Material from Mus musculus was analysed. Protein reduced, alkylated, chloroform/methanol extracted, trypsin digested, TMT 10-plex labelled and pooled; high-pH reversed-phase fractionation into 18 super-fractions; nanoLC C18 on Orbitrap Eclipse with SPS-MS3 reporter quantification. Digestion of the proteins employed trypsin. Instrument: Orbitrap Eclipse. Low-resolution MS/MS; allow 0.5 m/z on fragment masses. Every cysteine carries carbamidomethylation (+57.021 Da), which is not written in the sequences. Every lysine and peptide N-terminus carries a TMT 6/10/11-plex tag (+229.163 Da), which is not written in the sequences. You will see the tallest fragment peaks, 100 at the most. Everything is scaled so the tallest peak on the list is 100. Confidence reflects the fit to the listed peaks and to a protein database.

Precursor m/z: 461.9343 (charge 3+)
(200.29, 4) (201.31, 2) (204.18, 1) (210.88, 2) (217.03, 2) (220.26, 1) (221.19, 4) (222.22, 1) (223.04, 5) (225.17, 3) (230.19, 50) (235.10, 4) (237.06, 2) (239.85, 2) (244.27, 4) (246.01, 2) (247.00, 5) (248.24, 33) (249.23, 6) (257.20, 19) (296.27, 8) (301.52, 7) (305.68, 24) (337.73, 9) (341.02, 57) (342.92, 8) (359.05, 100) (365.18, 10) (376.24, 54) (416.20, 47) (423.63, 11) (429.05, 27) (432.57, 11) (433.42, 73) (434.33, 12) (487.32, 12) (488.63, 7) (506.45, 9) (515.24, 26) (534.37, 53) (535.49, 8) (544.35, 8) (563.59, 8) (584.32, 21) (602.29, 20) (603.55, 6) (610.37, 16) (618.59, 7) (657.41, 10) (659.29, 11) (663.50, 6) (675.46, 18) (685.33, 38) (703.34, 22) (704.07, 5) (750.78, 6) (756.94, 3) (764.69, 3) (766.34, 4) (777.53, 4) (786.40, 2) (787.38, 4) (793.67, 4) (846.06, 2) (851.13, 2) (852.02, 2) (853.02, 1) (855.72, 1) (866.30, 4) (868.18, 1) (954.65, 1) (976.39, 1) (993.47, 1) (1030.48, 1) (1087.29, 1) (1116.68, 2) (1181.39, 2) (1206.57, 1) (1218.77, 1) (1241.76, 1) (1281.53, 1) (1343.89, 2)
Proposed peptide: GEVSTFTGK
Match confidence: 99%
Modifications: only the fixed ones; Mass error: -0.0 ppm; Matched intensity: 45%; Bonds covered: 7 of 8; Species: Mus musculus
Labelled peaks:
341.02 → y4++
376.24 → y1+
416.20 → b2+
433.42 → y2+
434.33 → y2+ isotope
487.32 → a3+
515.24 → b3+
534.37 → y3+
535.49 → y3+ isotope
584.32 → b4-H2O+
602.29 → b4+
685.33 → b5-H2O+
703.34 → b5+